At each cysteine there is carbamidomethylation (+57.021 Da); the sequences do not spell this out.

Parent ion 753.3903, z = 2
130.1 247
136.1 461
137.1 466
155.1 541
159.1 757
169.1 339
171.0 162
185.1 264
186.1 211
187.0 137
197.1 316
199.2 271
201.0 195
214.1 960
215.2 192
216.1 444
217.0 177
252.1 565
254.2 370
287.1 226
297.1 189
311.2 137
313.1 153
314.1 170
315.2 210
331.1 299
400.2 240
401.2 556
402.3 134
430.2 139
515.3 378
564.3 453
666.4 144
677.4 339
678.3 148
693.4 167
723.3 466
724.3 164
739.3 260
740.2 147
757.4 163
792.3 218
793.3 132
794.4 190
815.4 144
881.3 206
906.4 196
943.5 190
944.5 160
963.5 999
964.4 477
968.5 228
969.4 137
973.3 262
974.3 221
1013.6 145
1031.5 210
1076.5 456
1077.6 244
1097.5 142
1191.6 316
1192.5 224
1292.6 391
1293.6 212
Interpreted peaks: Imm-Y at 136.1; y1-H2O+ at 137.1; y1+ at 155.1; b2-NH3+ at 197.1; b2+ at 214.1; y2+ at 254.2; a3+ at 287.1; b3-H2O+ at 297.1; b3+ at 315.2; y3+ at 401.2; y3+ iso1 at 402.3; b4+ at 430.2; y4+ at 564.3; y5+ at 677.4; y5+ iso1 at 678.3; y6+ at 792.3; y6+ iso1 at 793.3; y7+ at 906.4; y8+ at 963.5; y8+ iso1 at 964.4; y9+ at 1076.5; y9+ iso1 at 1077.6; y10+ at 1191.6; y10+ iso1 at 1192.5; y11+ at 1292.6; y11+ iso1 at 1293.6
Rank 1: VNTDLGNDLYFVK(+8)
Est. probability: 99%
Other contenders: none
Mods: a heavy SILAC label on K13 | Elemental formula: C62[13C]6H104N14[15N]2O22 | Calculated monoisotopic mass: 1504.7653 Da | Error: +0.5 ppm | Intensity explained: 51%

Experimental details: The biological material was derived from Homo sapiens. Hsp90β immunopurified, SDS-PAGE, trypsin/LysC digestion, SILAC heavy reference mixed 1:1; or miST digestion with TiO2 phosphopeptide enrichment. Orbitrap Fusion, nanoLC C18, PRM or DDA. Instrument: Orbitrap Fusion. Fragments were measured at unit resolution, so match them within 0.5 m/z.